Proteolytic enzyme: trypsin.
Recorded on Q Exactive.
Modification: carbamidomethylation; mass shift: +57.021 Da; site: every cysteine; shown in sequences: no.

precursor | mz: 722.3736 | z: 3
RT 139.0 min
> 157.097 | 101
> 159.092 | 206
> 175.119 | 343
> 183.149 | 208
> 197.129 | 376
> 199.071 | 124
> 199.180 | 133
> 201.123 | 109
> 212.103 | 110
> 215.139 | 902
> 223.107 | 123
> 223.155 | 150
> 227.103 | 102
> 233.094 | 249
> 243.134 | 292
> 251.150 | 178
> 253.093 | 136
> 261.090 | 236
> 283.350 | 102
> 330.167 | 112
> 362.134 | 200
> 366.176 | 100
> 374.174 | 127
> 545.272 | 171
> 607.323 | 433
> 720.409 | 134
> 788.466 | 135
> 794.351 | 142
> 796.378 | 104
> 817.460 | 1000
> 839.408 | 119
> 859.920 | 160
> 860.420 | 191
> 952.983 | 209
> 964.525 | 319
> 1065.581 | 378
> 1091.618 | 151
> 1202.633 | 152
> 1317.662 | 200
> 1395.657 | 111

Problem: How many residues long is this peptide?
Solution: The peptide has 18 residues.

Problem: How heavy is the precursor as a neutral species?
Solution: By the relation M = (m/z − 1.00728) × 3, M is 2164.099 Da.

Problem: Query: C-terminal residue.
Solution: The residue is arginine (R).

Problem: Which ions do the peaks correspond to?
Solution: y1 at 175.119, internal TV at 201.123, a2 at 215.139, internal TM at 233.094, b2 at 243.134, internal DH at 253.093, internal SEI at 330.167, internal LDH at 366.176, y5 at 607.323, y6 at 720.409, y7 at 817.460, y16-H2O^2 at 952.983, y8 at 964.525, y9 at 1065.581, y10 at 1202.633, y11 at 1317.662

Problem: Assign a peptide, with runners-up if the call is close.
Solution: ELYSEILDHTFPITVTMR (90%)

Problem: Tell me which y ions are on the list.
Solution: y1, y5, y6, y7, y8, y9, y10 and y11.

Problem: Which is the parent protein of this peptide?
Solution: Large ribosomal subunit protein bL28m (mrpl28, A0A8C4DCF4), residues 112 to 129.

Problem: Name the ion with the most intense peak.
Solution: m/z 817.460 is y7: the last 7 residues (PITVTMR), charge 1+.